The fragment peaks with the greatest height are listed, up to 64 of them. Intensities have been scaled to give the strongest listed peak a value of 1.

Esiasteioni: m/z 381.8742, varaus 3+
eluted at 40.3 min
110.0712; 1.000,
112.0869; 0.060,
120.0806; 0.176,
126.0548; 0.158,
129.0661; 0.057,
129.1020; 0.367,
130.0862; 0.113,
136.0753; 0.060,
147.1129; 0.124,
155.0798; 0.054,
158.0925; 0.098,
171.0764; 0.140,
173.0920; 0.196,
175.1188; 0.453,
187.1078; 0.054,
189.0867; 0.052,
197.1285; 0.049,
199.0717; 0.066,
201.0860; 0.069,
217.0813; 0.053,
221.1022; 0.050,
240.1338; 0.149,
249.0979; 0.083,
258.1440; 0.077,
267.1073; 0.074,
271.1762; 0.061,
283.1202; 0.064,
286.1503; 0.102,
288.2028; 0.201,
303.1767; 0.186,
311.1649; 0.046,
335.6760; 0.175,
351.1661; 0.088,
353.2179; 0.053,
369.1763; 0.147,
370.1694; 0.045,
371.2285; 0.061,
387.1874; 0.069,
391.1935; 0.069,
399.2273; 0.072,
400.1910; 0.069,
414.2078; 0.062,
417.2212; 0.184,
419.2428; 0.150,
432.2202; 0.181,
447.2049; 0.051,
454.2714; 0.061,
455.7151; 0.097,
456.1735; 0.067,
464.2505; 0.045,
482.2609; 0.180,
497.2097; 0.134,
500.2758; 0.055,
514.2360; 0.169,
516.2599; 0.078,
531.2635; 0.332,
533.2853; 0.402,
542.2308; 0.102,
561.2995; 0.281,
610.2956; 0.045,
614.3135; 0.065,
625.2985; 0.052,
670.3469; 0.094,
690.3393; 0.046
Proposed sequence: EKELLNNQR (0.99)
Modifications: none | Precursor error: -3.2 ppm | Share of listed intensity explained: 30% | Bond coverage: 7 of 8 | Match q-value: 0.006 | Protein: SH3 and PX domain-containing protein 2B (Sh3pxd2b, A2AAY5) | Location: 313-321 | Species: Mus musculus | Measured neutral mass: 1142.601 Da
Ions assigned:
175.1188 → y(1)
303.1767 → y(2)
417.2212 → y(3)
531.2635 → y(4)
258.1440 → b(2)
387.1874 → b(3)
500.2758 → b(4)
158.0925 → y(1)-NH3
286.1503 → y(2)-NH3
400.1910 → y(3)-NH3
514.2360 → y(4)-NH3
240.1338 → b(2)-H2O
369.1763 → b(3)-H2O
482.2609 → b(4)-H2O
353.2179 → internal KEL-H2O
371.2285 → internal KEL
112.0869 → immonium R-NH3

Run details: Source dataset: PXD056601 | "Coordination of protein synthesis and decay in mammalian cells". The origin of the sample is Mus musculus. Digested with trypsin. Instrument and fragmentation method: Orbitrap Exploris 480, HCD.